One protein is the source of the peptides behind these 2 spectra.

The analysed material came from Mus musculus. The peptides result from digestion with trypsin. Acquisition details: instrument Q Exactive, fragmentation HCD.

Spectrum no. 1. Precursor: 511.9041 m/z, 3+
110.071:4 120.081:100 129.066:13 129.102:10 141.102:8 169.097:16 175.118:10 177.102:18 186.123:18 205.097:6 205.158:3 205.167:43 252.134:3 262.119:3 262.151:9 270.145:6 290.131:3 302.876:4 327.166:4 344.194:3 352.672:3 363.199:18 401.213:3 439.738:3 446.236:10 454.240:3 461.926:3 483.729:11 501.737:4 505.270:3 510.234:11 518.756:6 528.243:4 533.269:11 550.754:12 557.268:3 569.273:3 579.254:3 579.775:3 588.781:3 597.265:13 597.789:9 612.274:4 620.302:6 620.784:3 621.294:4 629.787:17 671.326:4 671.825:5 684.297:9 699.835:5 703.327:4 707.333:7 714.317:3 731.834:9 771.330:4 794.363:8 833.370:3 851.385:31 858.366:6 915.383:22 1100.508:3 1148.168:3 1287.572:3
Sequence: AGFGTK(+57.02)GSSSSM(+15.99)TSR
Confidence: 90%
Next best: nothing close
Ion assignments:
175.118: y1
262.151: y2
363.199: y3
510.234: y4
597.265: y5
684.297: y6
771.330: y7
858.366: y8
915.383: y9
1100.508: y10
550.754: y10 2+
629.787: y12 2+
703.327: y13 2+
731.834: y14 2+
129.066: b2
446.236: y4-CH4SO
533.269: y5-CH4SO
579.254: y5-H2O
290.131: y5-H2O 2+
620.302: y6-CH4SO
707.333: y7-CH4SO
794.363: y8-CH4SO
851.385: y9-CH4SO
518.756: y10-CH4SO 2+
597.789: y12-CH4SO 2+
620.784: y12-H2O 2+
671.326: y13-CH4SO 2+
699.835: y14-CH4SO 2+
177.102: internal GF-CO
205.097: internal GF
262.119: internal GFG
344.194: internal GTK(+57.02)
401.213: internal GTK(+57.02)G
120.081: immonium F
671.825: y13-CH4SO 2+ iso1

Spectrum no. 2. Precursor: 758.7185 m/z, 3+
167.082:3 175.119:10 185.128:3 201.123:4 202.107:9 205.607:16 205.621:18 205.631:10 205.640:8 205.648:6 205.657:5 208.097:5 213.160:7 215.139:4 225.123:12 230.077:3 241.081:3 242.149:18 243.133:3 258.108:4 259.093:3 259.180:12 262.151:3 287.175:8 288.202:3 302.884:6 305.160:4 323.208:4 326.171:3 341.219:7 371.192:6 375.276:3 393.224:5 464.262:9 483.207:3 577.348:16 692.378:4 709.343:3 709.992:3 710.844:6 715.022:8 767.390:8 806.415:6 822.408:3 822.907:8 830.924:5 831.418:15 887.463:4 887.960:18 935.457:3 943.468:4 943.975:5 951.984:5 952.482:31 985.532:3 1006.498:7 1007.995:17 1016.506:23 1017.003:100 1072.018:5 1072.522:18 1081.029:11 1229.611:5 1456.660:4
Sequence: LQEEIQLREEAENN(+0.98)LAAFR
Confidence: 95%
Next best: nothing close
Ion assignments:
175.119: y1
393.224: y3
464.262: y4
577.348: y5
692.378: y6
806.415: y7
935.457: y8
1006.498: y9
710.844: y12 2+
767.390: y13 2+
831.418: y14 2+
887.960: y15 2+
952.482: y16 2+
1017.003: y17 2+
1081.029: y18 2+
242.149: b2
371.192: b3
305.160: y2-NH3
822.408: y14-H2O 2+
822.907: y14-NH3 2+
943.468: y16-H2O 2+
943.975: y16-NH3 2+
1007.995: y17-H2O 2+
1072.018: y18-H2O 2+
1072.522: y18-NH3 2+
225.123: b2-NH3
483.207: b4-NH3
185.128: internal LA
215.139: internal EI-CO
230.077: internal NN(+0.98)
241.081: internal EE-H2O
243.133: internal EI
258.108: internal QE
259.093: internal EE

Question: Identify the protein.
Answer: Desmin (Des, P31001).

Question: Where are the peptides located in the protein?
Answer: AGFGTKGSSSSMTSR (38-52), LQEEIQLREEAENNLAAFR (193-211).

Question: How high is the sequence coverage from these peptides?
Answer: 34 out of 469 residues (7%).